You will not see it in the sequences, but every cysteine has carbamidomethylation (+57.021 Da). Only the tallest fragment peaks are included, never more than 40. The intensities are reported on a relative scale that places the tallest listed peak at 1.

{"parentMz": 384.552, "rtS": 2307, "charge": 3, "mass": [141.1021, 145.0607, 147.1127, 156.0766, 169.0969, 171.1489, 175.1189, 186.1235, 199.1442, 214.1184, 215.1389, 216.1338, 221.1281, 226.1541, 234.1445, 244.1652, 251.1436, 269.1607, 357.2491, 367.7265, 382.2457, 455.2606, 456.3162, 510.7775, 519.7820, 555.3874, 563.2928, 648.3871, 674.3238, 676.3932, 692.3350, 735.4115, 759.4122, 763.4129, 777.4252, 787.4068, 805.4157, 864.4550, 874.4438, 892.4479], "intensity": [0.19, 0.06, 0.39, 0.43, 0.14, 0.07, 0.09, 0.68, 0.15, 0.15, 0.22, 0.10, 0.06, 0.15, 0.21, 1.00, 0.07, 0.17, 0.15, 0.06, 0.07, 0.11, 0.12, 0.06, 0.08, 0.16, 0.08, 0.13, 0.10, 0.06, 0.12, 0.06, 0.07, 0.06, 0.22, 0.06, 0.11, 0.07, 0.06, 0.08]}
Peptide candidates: {"IETFRASLSK": 0.99}
Molecular formula: C51H86N14O16 | Share of listed intensity explained: 24% | Cleavages seen: 5 of 9 | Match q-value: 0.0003 | Neutral mass: 1150.634 Da | Order not fixed by the main ion series: T3-S7
What each peak is:
| m/z | ion |
|---|---|
| 147.11 | y1 |
| 777.43 | a7 |
| 215.14 | a2 |
| 234.14 | y2 |
| 455.26 | y8^2 |
| 805.42 | b7 |
| 216.13 | y2-18 |
| 519.78 | y9^2 |
| 510.78 | y9-18^2 |
| 787.41 | b7-18 |

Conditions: Sample species: Equus caballus. The study examines systemic proteome changes in early equine pregnancy by comparing blood plasma from pregnant and non-pregnant Thoroughbred mares at day 14 after ovulation. Plasma results were aligned with proteomes of uterine fluid (histotroph) and conceptus yolk sac fluid from 14-day pregnant mares. The enzyme used for digestion was trypsin. Fragmentation was done with HCD.